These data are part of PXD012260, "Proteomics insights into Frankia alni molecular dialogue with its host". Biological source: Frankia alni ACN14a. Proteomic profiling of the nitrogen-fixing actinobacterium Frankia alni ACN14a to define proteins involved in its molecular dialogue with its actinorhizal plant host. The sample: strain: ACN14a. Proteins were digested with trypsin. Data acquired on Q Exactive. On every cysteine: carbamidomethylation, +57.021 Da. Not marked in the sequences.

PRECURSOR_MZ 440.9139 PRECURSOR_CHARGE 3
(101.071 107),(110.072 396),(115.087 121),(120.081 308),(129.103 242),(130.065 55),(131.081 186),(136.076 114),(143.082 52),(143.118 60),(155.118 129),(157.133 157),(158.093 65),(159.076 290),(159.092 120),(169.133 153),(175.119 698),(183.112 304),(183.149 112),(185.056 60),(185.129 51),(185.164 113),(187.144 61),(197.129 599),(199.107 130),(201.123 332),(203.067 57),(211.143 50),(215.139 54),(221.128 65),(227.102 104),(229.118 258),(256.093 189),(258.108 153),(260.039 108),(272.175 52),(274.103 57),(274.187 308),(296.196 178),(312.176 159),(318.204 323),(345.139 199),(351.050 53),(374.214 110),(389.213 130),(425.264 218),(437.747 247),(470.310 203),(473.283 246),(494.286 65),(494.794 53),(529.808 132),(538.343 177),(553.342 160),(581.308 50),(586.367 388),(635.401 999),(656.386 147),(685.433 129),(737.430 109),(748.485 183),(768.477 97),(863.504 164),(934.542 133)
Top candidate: LDSAADLPLLHR
P(correct): 99%
Not ruled out: n/a
Molecular formula: C58H97N17O18
Theoretical neutral mass: 1319.7197 Da
Mass error: +0.1 ppm
Explained intensity: 41%
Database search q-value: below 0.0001
Protein's organism: Frankia alni
Neutral mass: 1319.720 Da
Order not fixed by the main ion series: L1-D2, S3-A4
Assigned peaks: 110.072 H immonium, 158.093 y1-NH3, 175.119 y1, 201.123 a2, 229.118 b2, 256.093 int(DSA-H2O), 258.108 int(AAD), 274.103 int(DSA), 312.176 y2, 318.204 y5^2, 345.139 int(DSAA), 425.264 y3, 494.286 y9-H2O^2, 538.343 y4, 635.401 y5, 748.485 y6, 863.504 y7, 934.542 y8